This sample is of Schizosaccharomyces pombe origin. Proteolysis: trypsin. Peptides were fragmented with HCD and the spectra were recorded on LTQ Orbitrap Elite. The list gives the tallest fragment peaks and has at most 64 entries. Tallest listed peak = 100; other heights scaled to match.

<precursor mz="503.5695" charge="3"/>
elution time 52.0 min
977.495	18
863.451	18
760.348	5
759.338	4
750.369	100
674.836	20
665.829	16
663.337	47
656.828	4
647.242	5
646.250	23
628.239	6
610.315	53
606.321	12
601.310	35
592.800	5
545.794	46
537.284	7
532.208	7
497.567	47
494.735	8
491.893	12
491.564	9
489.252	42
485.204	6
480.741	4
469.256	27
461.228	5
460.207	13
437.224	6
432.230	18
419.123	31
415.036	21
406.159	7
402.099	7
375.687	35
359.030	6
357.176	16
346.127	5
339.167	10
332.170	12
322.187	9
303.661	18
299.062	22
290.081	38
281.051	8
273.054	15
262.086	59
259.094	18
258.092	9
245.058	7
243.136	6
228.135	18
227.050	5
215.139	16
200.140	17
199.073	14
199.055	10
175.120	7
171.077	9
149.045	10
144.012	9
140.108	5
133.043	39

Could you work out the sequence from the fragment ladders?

The precursor, m/z 503.5695 with charge state 3+, has neutral mass 1507.687 Da.

Take water plus a proton (19.018) as the start and read the y series from the C-terminus:
y1 175.120: +156.102 = R
y2 322.187: +147.067 = F
y3 469.256: +147.069 = F
y4 606.321: +137.065 = H
y5 663.337: +57.016 = G
y6 750.369: +87.032 = S
y7 863.451: +113.082 = L/I
y8 977.495: +114.044 = N
From the final y ion to the whole peptide (MH+): 531.20 = a stretch that the mass alone does not identify

b ions read from the N-terminal end; the starting point is a proton (1.007):
b2 290.081: +289.074 = a mass that would fit C(+57.02) + E
b3 419.123: +129.042 = E
b4 532.208: +113.085 = L/I
b5 646.250: +114.042 = N
b6 759.338: +113.088 = L/I

Combined: {289.074}ELNLSGHFFR. These steps give only the mass of each gap. L stands for leucine or isoleucine, which have the same mass.

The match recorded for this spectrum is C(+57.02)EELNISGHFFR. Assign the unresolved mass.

C(+57.02)E weighs 289.073, for the gap of 289.074.
The peptide's calculated mass is 1507.688 Da.

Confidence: 0.99
Peaks accounted for: y1 = 175.12; y2 = 322.19; y3 = 469.26; y4 = 606.32; y4(2+) = 303.66; y5 = 663.34; y5(2+) = 332.17; y6 = 750.37; y6(2+) = 375.69; y7 = 863.45; y7(2+) = 432.23; y8 = 977.50; y8(2+) = 489.25; y9(2+) = 545.79; y10(2+) = 610.32; y11(2+) = 674.84; b2 = 290.08; b3 = 419.12; b4 = 532.21; b5 = 646.25; b6 = 759.34; y8-17(2+) = 480.74; y9-17(2+) = 537.28; y10-18(2+) = 601.31; y11-18(2+) = 665.83; b5-18 = 628.24; a1 = 133.04; a2 = 262.09; prec-18(3+) = 497.57; LN-28 internal = 200.14; EL-28 internal = 215.14; LN internal = 228.14; EL internal = 243.14; EE internal = 259.09; ELN-18 internal = 339.17; ELN internal = 357.18